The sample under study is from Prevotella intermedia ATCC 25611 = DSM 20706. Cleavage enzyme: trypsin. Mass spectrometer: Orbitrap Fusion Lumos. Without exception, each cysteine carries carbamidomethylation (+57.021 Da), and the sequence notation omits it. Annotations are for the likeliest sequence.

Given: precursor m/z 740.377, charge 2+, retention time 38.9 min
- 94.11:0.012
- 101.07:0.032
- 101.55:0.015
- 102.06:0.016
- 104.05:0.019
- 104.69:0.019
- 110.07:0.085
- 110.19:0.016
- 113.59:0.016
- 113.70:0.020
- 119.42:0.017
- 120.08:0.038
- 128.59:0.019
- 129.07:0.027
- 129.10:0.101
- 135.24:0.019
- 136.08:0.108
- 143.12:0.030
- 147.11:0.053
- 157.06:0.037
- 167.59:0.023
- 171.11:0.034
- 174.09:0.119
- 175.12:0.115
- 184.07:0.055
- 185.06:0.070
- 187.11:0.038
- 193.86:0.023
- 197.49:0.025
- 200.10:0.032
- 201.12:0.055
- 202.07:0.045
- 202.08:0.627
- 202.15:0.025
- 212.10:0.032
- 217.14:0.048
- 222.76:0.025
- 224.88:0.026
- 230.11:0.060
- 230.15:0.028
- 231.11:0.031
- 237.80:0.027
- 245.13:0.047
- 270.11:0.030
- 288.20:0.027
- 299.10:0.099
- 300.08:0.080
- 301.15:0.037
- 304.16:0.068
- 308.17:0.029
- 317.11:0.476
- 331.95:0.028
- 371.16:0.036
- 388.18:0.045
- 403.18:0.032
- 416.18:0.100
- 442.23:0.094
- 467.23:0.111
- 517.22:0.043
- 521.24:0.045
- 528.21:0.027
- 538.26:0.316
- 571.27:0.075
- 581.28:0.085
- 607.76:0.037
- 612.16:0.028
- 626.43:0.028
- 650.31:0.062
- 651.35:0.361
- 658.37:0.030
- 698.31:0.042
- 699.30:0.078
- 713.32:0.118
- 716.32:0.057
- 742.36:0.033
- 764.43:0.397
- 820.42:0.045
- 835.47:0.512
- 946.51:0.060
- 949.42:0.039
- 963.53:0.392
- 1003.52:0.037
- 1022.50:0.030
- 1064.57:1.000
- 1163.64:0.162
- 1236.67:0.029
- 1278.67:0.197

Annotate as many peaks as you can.
- y1 +R, 175.12
- y2 +E, 304.16
- y3 +Y, 467.23
- y4 +A, 538.26
- y5 +I, 651.35
- y6 +I, 764.43
- y7 +A, 835.47
- y8 +Q, 963.53
- y9 +T, 1064.57
- y10 +V, 1163.64
- y11 +D, 1278.67
- b2 +NS, 202.08
- b3 +D, 317.11
- b4 +V, 416.18
- b5 +T, 517.22
- b7 +QA, 716.32
- y4-NH3, 521.24
- y8-NH3, 946.51
- b2-H2O, 184.07
- b2-NH3, 185.06
- b3-H2O, 299.10
- b3-NH3, 300.08
- b7-H2O, 698.31
- b7-NH3, 699.30
- a2, 174.09
- a4, 388.18
- internal QA, 200.10
- internal VT, 201.12
- internal TQ-H2O, 212.10
- internal TQ, 230.11
- internal TQA, 301.15
- internal SDVT, 403.18
- imm(Q), 101.07
- imm(Y), 136.08

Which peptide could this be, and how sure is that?
NSDVTQAIIAYER, firm

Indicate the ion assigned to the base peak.
m/z 1064.57 is labelled y9, which refers to the last 9 residues (TQAIIAYER), charge 1+.